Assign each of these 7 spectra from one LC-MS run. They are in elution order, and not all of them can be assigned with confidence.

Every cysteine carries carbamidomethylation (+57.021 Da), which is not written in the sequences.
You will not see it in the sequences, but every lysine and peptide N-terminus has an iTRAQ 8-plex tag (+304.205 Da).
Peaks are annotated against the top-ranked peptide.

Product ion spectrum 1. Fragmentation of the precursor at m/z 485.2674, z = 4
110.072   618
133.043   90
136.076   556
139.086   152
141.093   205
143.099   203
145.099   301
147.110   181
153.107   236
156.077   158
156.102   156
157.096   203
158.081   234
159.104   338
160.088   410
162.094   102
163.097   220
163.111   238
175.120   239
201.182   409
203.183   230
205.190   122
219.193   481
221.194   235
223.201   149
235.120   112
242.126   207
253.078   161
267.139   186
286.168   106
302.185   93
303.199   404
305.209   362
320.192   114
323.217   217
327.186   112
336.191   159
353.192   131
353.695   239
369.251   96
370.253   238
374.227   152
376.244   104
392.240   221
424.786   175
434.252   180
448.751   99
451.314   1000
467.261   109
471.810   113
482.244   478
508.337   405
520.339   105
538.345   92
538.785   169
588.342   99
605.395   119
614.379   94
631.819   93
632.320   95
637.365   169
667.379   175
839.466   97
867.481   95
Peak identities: y1 +K at 451.31, y2 +G at 508.34, y3 +P at 605.40, y3++ at 303.20, b4++ at 336.19, b6++ +YE at 482.24, b7++ +L at 538.79, b9++ +AD at 631.82, b4-H2O++ at 327.19, imm H at 110.07, imm Y at 136.08, tag ion at 305.21, b9++ 13C at 632.32
Proposed peptide: GAHTYELADAPGK
P(correct): 99%
Protein: 6-phosphogluconate dehydrogenase, decarboxylating (C7M84_002841, A0A423TPQ2)
Protein positions: 467-479
Cleavage: one end was not made by the enzyme
Order not fixed by the main ion series: G1-T4, Y5-E6, A8-D9

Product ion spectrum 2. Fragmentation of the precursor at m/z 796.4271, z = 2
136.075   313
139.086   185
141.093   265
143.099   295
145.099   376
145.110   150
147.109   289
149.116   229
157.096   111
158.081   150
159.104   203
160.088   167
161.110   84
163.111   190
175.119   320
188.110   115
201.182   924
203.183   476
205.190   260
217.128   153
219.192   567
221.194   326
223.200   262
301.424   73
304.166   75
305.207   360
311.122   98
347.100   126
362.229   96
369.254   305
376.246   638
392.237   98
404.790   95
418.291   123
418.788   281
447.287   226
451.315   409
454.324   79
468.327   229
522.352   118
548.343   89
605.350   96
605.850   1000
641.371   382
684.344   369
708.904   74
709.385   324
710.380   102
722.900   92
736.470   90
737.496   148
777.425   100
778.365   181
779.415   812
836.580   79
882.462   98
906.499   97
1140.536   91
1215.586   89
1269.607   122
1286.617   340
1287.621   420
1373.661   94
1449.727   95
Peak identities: y1 +K at 451.32, y2 +A at 522.35, y5 +ACE at 882.46, y8 +AFD at 1215.59, b1 +A at 376.25, b2 +A at 447.29, b4 +FD at 709.39, b8 at 1140.54
Proposed peptide: AAFDACEAK picked at isotope +1
P(correct): 60%

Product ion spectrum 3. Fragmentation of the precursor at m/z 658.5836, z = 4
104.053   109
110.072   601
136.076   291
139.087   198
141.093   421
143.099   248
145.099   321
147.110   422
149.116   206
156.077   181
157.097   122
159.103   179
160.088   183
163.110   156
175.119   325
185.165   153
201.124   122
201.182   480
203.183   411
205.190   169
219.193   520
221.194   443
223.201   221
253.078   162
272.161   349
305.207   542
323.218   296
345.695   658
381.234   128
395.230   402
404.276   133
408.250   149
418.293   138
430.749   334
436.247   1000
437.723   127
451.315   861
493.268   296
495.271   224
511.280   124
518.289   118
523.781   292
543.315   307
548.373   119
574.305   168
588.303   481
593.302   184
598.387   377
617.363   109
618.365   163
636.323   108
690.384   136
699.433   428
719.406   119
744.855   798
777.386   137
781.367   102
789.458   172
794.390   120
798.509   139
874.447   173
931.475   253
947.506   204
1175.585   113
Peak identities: y1 +R at 175.12, y4 +ITE at 518.29, y5 +V at 617.36, y6 +C at 777.39, y7 +P at 874.45, y7++ at 437.72, y8 +G at 931.48, y14++ at 781.37, b8++ at 593.30, b11++ +TSD at 744.86, b12++ +V at 794.39
Proposed peptide: PRPGTCPDTSDVIGPCVITER
P(correct): 90%
Order not fixed by the main ion series: P1-P7, T9-D11, I18-E20

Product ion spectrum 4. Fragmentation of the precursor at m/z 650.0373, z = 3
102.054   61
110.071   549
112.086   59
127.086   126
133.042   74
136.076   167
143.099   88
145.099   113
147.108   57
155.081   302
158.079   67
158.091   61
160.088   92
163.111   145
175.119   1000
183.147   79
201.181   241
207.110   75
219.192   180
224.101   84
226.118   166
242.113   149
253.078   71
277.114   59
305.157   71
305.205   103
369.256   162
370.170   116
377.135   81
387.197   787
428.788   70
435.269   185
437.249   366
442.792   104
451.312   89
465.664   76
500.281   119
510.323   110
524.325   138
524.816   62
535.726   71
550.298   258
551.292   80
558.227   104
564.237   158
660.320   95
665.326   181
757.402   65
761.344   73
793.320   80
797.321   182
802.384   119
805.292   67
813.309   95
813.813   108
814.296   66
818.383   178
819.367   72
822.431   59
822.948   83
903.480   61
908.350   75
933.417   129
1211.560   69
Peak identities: y1 +R at 175.12, y3 +IF at 435.27, y4 +D at 550.30, y5 +N(deam) at 665.33, y6 +H at 802.38, b1++ +K at 369.26, b2++ +F at 442.79, b3++ +Y at 524.33, b7++ at 757.40, y1-NH3 at 158.09, y2-NH3 at 305.16, imm H at 110.07, imm R-NH3 at 112.09, imm Y at 136.08
Proposed peptide: KFYVHN(deam)DIFR
P(correct): 99%
Protein: Putative ras GTPase-activating protein-binding protein 2 (C7M84_003738, A0A3R7P7H2)
Protein positions: 118-127
Order not fixed by the main ion series: I8-F9

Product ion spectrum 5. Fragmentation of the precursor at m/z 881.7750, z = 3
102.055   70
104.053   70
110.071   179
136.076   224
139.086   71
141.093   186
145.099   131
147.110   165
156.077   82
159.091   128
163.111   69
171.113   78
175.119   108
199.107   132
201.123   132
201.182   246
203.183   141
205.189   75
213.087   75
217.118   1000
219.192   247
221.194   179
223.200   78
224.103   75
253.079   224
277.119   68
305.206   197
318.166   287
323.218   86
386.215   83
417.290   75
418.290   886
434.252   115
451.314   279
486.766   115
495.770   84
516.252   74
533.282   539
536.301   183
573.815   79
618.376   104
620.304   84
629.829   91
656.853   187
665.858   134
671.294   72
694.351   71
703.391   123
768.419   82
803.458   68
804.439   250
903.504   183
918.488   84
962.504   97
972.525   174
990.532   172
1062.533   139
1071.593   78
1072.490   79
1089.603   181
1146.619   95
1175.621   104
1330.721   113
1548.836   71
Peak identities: y4 at 533.28, y6 +GI at 703.39, y7 +T at 804.44, y9 +SA at 962.50, b1 +E at 434.25, b3 +AL at 618.38, b6 +GGA at 803.46, b7 +D at 918.49, b9 +SG at 1062.53, b10 +L at 1175.62, y4-NH3 at 516.25, imm E at 102.06
Proposed peptide: EALGGADSGLTEFESATGIPNRF
P(correct): 90%
Cleavage: one end was not made by the enzyme
Order not fixed by the main ion series: A2-L3, G4-A6, S8-G9, T11-E14, S15-A16, G18-I19, P20-F23

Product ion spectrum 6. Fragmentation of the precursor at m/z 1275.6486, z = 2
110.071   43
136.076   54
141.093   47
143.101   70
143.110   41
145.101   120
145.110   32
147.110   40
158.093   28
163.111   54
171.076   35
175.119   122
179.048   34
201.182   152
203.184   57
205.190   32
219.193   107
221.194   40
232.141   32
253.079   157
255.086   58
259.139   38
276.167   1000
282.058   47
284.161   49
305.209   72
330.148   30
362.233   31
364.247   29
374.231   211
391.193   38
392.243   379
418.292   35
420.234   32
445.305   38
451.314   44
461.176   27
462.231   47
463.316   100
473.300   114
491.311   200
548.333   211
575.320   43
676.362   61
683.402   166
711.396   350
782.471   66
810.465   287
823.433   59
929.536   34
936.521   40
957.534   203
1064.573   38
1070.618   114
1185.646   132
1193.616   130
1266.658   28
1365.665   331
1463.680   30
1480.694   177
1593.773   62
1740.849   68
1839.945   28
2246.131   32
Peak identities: y1 +R at 175.12, y2 +T at 276.17, y3 +D at 391.19, y4 +A at 462.23, y5 +L at 575.32, y6 +T at 676.36, y7 +F at 823.43, y8 +L at 936.52, y9 +Q at 1064.57, y10 +E at 1193.62, y12 +GD at 1365.67, y13 +N(deam) at 1480.69, y14 +L at 1593.77, y15 +F at 1740.85, b1 +S at 392.24, b2 +V at 491.31, b3 +G at 548.33, b4 +Y at 711.40, b5 +V at 810.47, b6 +F at 957.53, b7 +L at 1070.62, b8 +N(deam) at 1185.65, y1-NH3 at 158.09, y2-NH3 at 259.14, b2-H2O at 473.30, a1 at 364.25, a2 at 463.32, a4 at 683.40, a5 at 782.47, a6 at 929.54, precursor-H2O++ at 1266.66, imm Y at 136.08
Proposed peptide: SVGYVFLN(deam)GDEQLFTLADTR
P(correct): 99%
Protein: Protein containing Polysaccharide lyase family 8, central (C7M84_023749, A0A3R7QLT7)
Protein positions: 561-580
Order not fixed by the main ion series: G9-D10

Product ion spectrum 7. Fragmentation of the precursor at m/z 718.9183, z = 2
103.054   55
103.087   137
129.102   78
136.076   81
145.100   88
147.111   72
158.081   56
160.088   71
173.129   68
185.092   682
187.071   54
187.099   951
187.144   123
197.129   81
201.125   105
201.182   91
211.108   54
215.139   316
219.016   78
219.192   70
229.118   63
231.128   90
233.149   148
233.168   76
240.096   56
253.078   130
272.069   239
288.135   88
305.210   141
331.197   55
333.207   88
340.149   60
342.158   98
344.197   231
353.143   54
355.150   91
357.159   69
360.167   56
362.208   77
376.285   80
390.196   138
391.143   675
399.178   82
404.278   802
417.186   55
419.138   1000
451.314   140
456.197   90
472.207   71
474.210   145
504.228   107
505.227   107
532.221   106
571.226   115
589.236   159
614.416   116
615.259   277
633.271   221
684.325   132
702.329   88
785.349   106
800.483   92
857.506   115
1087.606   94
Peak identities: y2 +TL at 233.15, b1 +V at 404.28, b3 +PI at 614.42, b5 +GE at 800.48, b6 +G at 857.51, y2-H2O at 215.14, b8-H2O at 1087.61, a1 at 376.29, tag ion at 305.21
Proposed peptide: VPIGEGFTVTL
P(correct): 99%
Protein: protein-glutamine gamma-glutamyltransferase (B6CGM1)
Protein positions: 562-572
Cleavage: one end was not made by the enzyme
Order not fixed by the main ion series: P2-I3, G4-E5, F7-V9, T10-L11

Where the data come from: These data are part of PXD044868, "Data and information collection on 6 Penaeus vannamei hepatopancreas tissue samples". The sample was taken from Penaeus vannamei. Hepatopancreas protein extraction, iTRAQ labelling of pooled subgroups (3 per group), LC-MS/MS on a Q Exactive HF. Recorded for this sample: material: hepatopancreas; treatment: white spot syndrome virus infection; time: 12 h post infection. Peptides were produced with trypsin as the protease. Instrument: Q Exactive HF.